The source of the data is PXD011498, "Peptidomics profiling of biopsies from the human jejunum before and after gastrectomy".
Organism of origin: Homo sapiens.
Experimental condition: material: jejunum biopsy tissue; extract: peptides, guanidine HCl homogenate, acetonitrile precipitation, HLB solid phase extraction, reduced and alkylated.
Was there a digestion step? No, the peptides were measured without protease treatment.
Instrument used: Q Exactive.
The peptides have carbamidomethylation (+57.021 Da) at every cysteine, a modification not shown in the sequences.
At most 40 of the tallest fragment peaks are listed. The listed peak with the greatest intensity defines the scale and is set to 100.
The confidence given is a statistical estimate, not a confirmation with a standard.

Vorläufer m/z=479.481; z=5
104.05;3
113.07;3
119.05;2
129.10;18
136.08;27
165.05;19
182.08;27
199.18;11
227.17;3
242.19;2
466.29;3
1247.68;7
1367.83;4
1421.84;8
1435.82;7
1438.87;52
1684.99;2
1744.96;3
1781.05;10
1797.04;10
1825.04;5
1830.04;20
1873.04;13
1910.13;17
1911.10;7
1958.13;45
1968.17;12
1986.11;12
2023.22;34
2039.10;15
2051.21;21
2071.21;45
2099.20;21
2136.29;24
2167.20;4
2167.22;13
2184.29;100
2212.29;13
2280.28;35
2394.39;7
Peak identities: y1 +Y at 182.08, y17 at 2039.10, y18 +K at 2167.20, y19 +L at 2280.28, b2 +IL at 227.17, b17 at 1968.17, b18 +M at 2099.20, b19 +I at 2212.29, a2 at 199.18, a18 at 2071.21, a19 at 2184.29, imm. M at 104.05, imm. Y at 136.08
Proposed sequence: ILKNFEKLKKPRGETKGMIY
Confidence in the match: fairly confident
PTMs: none | Chemical formula: C110H185N29O28S | Calculated monoisotopic mass: 2392.3665 Da | Bond coverage: 6 of 19 | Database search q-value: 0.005 | Source protein: Proteasome activator complex subunit 1 (PSME1, Q06323) | Neutral mass: 2392.369 Da | Residues the ladder does not order: N4-G17